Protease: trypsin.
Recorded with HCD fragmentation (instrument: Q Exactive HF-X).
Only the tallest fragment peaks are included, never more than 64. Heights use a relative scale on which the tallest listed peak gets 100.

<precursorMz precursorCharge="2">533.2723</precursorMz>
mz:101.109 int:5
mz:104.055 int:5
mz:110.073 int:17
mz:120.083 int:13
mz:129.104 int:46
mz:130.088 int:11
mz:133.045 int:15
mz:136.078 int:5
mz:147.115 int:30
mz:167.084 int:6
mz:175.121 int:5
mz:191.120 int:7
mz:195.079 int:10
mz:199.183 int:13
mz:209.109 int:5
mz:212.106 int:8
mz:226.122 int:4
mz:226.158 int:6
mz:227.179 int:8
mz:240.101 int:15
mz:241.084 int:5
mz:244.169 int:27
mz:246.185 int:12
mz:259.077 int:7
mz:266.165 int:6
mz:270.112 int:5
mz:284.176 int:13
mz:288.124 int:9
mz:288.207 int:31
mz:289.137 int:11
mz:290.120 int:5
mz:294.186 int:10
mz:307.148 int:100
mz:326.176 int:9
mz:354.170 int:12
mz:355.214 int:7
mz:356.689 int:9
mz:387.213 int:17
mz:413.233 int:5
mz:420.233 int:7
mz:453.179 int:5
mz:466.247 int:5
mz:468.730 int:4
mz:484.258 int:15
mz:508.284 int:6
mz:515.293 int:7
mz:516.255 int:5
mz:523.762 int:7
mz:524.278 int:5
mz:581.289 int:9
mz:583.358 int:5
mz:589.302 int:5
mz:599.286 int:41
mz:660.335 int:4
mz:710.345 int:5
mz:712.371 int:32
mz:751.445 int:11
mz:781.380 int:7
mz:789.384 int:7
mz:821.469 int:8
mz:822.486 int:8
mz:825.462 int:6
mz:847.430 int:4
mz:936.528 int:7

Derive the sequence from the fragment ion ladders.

Precursor record: m/z 533.2723 | charge 2+ | neutral mass 1064.530 Da.

Here is the y series, read from the C-terminus and starting from water plus a proton (19.018):
y1 147.115: +128.097 = K
y2 284.176: +137.061 = H
y3 355.214: +71.038 = A
y4 484.258: +129.044 = E
y5 599.286: +115.028 = D
y6 712.371: +113.085 = L/I
y7 825.462: +113.091 = L/I
From the final y ion to the whole peptide (MH+): 240.08 = a stretch that the mass alone does not identify

From a start of one proton (1.007), the b ions read from the N-terminal end:
b? 241.084: +240.077 = a stretch that the mass alone does not identify
b? 354.170: +113.086 = L/I

What the steps support is (240.077 Da)LLDEAHK; they leave the rest open. Each L may be isoleucine.

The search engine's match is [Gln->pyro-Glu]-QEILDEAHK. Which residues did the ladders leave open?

- [Gln->pyro-Glu]-QE: calculated 240.075, observed 240.077
The whole peptide comes to 1064.514 Da, against 1064.530 measured.

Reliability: very strong
Interpreted peaks: immonium K 101.109, immonium H 110.073, y1-H2O+ 129.104, y1-NH3+ 130.088, y1+ 147.115, b2+ 241.084, y2-H2O+ 266.165, y2+ 284.176, a3+ 326.176, b3+ 354.170, y3+ 355.214, y6++ 356.689, y7++ 413.233, internal DEAH 453.179, y4-H2O+ 466.247, y4+ 484.258, y5+ 599.286, y6+ 712.371, y7+ 825.462